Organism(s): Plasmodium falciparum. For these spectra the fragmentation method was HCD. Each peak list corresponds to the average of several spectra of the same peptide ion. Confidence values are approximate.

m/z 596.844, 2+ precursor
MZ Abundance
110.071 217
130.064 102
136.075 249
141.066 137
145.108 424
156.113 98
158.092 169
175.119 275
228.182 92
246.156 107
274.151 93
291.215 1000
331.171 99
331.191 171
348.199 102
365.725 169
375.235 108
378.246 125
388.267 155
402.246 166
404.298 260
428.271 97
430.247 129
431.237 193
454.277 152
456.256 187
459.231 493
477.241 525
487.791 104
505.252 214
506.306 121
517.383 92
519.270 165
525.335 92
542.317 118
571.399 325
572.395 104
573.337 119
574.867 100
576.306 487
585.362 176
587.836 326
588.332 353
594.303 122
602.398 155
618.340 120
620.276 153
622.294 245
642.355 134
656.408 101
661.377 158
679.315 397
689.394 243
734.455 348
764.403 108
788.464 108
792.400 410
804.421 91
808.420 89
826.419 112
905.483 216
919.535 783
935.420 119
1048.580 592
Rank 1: (+144.10)-EGQYGLLLR (confidence 0.99)
Chemical formula: C51[13C]3H89N14[15N]O15
Calculated monoisotopic mass: 1191.6734 Da
Share of listed intensity explained: 39%
Interpreted peaks: 919.535 = y8+, 459.231 = b3+, 145.108 = cleaved tag, 792.400 = b6+, 679.315 = b5+, 588.332 = prec-NH3++, 734.455 = y6+, 587.836 = prec-H2O++, 175.119 = y1+, 136.075 = immonium Y, 622.294 = b4+, 905.483 = b7+, 431.237 = a3+, 158.092 = y1-NH3+, 594.303 = a4+, 764.403 = a6+, 246.156 = a1+, 331.171 = b2+, 274.151 = b1+